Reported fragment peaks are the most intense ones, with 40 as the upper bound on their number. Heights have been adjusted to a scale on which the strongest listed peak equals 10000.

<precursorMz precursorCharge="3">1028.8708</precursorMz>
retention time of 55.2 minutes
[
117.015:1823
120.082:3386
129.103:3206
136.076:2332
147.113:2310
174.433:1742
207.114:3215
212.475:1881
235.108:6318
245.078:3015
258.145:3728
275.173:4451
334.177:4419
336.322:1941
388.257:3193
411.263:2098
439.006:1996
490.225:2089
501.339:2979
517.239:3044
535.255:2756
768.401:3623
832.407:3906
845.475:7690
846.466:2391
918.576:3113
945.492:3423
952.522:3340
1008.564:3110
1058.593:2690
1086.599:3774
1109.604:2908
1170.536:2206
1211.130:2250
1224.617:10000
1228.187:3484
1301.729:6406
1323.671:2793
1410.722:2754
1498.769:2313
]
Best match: AYVSNPSILILDEATSSVDTYSEQLIQK
ID confidence: 90%
Mods: none; Formula: C136H218N32O49; Precursor error: +11.5 ppm; Intensity explained: 64%; Backbone bonds with an ion: 15 of 27; Stretches of unproven order: A1-Y2, S4-N5, P6-I8, L11-S16, T20-Y21, S22-Q24
Fragment ions: 129.10 -> y1-18, 136.08 -> Imm-Y, 147.11 -> y1, 207.11 -> a2, 235.11 -> b2, 245.08 -> internal DE, 258.15 -> y2-17, 275.17 -> y2, 334.18 -> b3, 388.26 -> y3, 411.26 -> internal PSIL, 501.34 -> y4, 517.24 -> b5-18, 535.26 -> b5, 832.41 -> b8, 845.48 -> y7, 945.49 -> b9, 1058.59 -> b10, 1109.60 -> y9, 1224.62 -> y10, 1323.67 -> y11, 1410.72 -> y12, 1498.77 -> y27-17^2

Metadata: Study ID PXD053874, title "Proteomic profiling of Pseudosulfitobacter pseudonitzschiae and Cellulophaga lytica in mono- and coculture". The study's record names Cellulophaga lytica and Pseudosulfitobacter pseudonitzschiae. The peptides result from digestion with trypsin. Spectra were recorded on Orbitrap Exploris 480 using HCD fragmentation.